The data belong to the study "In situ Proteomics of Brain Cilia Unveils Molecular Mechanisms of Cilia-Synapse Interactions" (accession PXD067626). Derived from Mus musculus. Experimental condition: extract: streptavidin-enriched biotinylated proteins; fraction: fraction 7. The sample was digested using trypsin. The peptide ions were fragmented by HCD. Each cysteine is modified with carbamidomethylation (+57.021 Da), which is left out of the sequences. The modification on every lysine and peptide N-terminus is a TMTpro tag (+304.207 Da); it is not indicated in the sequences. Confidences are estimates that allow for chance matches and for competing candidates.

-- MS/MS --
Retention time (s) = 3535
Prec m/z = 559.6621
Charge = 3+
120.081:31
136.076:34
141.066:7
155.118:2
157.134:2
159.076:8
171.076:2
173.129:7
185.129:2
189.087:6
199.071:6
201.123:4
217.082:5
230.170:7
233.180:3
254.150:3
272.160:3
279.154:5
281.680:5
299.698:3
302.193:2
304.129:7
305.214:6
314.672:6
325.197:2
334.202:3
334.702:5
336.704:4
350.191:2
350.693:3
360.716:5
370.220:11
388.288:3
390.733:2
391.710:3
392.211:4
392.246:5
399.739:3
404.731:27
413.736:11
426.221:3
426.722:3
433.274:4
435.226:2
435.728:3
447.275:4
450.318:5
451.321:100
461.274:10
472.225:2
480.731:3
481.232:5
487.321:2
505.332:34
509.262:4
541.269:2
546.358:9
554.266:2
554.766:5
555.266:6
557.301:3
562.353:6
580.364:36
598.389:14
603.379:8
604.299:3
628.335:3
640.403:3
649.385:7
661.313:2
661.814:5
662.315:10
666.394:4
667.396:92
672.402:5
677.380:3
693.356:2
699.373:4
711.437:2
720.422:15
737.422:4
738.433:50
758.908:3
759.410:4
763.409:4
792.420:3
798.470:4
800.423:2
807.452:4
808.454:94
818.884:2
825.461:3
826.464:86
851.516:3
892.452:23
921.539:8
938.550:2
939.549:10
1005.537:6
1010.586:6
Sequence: SLYASLASEK (prob. 0.99)
Mods: only the fixed ones
Chemical formula: C63[13C]14H127N13[15N]4O23
Precursor mass error: +0.2 ppm
Bonds covered: 8 of 9
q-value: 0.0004
Termini: one end was not made by the enzyme
What each peak is: 136.076 Y immonium; 141.066 int. AS-H2O; 157.134 int. LA-CO; 159.076 int. AS; 173.129 int. SL-CO; 185.129 int. LA; 189.087 int. SE-CO; 199.071 int. SE-H2O; 201.123 int. SL; 217.082 int. SE; 254.150 int. ASL-H2O; 272.160 int. ASL; 281.680 y2-H2O^2; 305.214 intact tag; 325.197 y3-H2O^2; 334.202 y3^2; 360.716 y4-H2O^2; 392.246 b1; 435.226 int. LYAS; 451.321 y1; 487.321 b2-H2O; 505.332 b2; 562.353 y2-H2O; 580.364 y2; 640.403 a3; 649.385 y3-H2O; 667.396 y3; 720.422 y4-H2O; 738.433 y4; 798.470 a5; 808.454 b5-H2O; 826.464 b5; 851.516 y5; 921.539 b6-H2O; 938.550 y6; 939.549 b6; 1010.586 b7